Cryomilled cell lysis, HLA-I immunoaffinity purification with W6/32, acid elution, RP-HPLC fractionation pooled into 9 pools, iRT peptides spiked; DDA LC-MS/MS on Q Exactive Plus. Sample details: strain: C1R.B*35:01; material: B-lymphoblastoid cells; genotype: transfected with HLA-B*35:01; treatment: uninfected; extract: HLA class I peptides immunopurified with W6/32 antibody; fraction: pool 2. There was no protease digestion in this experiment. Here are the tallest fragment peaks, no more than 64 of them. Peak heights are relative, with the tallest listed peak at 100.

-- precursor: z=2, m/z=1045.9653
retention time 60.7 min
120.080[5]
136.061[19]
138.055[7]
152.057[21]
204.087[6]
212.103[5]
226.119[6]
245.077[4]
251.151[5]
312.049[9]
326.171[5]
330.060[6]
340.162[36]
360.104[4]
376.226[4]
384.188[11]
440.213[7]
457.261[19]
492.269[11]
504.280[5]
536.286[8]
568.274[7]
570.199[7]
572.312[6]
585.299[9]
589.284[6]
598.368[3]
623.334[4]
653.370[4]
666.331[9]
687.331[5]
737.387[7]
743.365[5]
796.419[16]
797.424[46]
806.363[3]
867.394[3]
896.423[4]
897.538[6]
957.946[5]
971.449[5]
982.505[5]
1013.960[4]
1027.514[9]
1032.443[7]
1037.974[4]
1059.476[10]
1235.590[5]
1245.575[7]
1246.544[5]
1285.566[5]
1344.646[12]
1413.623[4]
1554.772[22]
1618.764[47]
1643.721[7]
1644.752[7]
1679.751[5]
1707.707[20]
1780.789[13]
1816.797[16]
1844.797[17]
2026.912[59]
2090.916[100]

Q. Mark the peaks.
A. 384.188 (y3), 806.363 (y6), 1032.443 (y8), 1245.575 (y10), 1618.764 (y13), 867.394 (y14²⁺), 570.199 (b5), 1059.476 (b9), 1285.566 (b11), 1413.623 (b12), 1707.707 (b14), 1844.797 (b15), 1554.772 (y13-CH4SO), 1643.721 (b14-CH4SO), 1780.789 (b15-CH4SO), 1816.797 (a15), 1013.960 (p-CH4SO²⁺), 2090.916 (p), 120.080 (Imm-F)

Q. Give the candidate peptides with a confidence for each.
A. [+42.0106]-AEDDPYLGRPEQM[+15.9949]FHLD
Estimated confidence: 99%
Could also be: none in contention